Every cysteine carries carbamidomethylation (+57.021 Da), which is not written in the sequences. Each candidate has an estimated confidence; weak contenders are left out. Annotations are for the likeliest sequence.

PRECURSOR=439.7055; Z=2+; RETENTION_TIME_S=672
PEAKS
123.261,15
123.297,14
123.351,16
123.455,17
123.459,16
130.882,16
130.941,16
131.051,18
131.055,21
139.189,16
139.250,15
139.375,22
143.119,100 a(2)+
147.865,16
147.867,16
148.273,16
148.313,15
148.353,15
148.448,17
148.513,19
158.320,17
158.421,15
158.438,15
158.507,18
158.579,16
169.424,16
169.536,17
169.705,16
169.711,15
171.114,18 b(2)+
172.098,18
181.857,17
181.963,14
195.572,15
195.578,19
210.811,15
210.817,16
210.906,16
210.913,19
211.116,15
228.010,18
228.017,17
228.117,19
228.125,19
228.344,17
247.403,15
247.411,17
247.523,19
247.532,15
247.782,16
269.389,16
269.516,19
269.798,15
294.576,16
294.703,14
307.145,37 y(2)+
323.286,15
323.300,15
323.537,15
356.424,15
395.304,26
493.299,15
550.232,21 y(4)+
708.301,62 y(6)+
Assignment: GLSANECK
Match confidence: 90%
Lower-ranked matches: none
Calculated monoisotopic mass: 877.3964 Da
Mass error: +0.1 ppm
Explained intensity: 20%
Bonds covered: 3 of 7
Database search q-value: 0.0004
Precursor neutral mass: 877.396 Da

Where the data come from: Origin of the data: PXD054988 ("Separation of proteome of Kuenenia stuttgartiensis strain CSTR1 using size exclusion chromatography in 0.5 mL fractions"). The sample comes from Candidatus Kuenenia stuttgartensis. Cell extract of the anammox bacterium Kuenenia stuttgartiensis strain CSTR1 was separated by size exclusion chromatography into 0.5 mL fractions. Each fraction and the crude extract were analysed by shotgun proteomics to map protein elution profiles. Recorded for this sample: run type: fraction series; strain: CSTR1; material: cell extract; extract: size exclusion fraction F18 (0.5 mL); fraction: F18. Protein digestion was performed with trypsin. How were the spectra acquired? On Orbitrap Fusion, using HCD.